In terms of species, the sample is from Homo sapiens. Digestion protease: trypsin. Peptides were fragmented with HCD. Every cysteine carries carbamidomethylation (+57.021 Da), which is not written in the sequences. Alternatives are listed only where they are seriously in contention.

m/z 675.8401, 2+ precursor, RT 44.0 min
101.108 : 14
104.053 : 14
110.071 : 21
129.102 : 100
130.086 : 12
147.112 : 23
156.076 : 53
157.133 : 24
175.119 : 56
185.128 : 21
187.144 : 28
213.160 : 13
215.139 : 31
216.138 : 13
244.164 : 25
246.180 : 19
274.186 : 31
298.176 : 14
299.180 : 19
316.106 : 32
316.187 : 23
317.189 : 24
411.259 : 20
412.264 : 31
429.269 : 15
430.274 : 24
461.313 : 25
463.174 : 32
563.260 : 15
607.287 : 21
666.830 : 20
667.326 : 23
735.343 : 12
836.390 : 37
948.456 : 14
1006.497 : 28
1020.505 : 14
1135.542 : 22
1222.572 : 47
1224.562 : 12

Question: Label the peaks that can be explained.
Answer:
- 175.119: y1
- 607.287: y5
- 735.343: y6
- 836.390: y7
- 1006.497: y9
- 1135.542: y10
- 1222.572: y11
- 101.108: a1
- 666.830: precursor-H2O++
- 667.326: precursor-NH3++
- 104.053: immonium M

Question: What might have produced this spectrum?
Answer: KSEGLTQSMVDR (prob. 99%)

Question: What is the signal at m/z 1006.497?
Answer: The peak at m/z 1006.497 belongs to y9, i.e. the last 9 residues (GLTQSMVDR), charge 1+.

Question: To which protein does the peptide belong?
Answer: KAT8 regulatory NSL complex subunit 3 (KANSL3, Q9P2N6), residues 447 to 458.

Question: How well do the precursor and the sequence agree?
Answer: theoretical_mz=675.8377; error=+3.5 ppm.

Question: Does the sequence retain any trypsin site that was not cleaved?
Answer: Yes, 1; the enzyme did not cut after K1.